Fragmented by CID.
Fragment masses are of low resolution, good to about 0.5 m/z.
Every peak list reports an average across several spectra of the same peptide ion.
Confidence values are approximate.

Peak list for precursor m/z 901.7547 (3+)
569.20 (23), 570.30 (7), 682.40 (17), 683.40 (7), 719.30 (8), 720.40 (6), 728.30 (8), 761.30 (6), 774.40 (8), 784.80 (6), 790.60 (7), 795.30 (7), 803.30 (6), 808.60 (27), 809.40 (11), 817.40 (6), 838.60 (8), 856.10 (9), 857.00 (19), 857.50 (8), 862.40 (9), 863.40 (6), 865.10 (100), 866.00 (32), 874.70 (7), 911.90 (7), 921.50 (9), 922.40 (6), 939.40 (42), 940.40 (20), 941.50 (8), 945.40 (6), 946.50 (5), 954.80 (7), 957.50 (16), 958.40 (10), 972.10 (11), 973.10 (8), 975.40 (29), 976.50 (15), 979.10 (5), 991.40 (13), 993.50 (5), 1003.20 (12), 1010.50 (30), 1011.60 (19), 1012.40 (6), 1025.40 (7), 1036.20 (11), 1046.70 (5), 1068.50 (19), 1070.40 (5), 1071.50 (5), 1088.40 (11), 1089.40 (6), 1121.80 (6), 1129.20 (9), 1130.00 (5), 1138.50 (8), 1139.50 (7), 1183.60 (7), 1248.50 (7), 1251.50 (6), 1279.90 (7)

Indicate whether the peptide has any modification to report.
Yes, this peptide has carbamidomethylation on C11, oxidation on M13 and carbamidomethylation on C21.

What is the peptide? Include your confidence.
SDLMGEQTILC(+57.02)GM(+15.99)LQAGSLLC(+57.02)FDK 99%

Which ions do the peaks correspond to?
y4 at 569.20, y4 iso1 at 570.30, y5 at 682.40, y5 iso1 at 683.40, y13²⁺ at 728.30, b7 at 761.30, y6 at 795.30, y14²⁺ at 808.60, y15-H2O²⁺ at 856.10, b8 at 862.40, b8 iso1 at 863.40, y15²⁺ at 865.10, y16²⁺ or y8-H2O at 921.50, y8 at 939.40, y8 iso1 at 940.40, b9-H2O at 957.50, y17²⁺ at 972.10, b9 at 975.40, b9 iso1 at 976.50, y9 at 1010.50, y18²⁺ at 1036.20, b20²⁺ at 1068.50, b10 at 1088.40, b10 iso1 at 1089.40, y20²⁺ at 1129.20, y10 at 1138.50, y10 iso1 at 1139.50, b11 at 1248.50

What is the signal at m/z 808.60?
m/z 808.60 represents y14²⁺, namely the last 14 residues (CGMLQAGSLLCFDK), charge 2+.

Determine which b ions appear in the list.
b7, b8, b9, b10, b11 and b20.

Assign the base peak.
The peak at m/z 865.10 is assigned to y15²⁺, which represents the last 15 residues (LCGMLQAGSLLCFDK), charge 2+.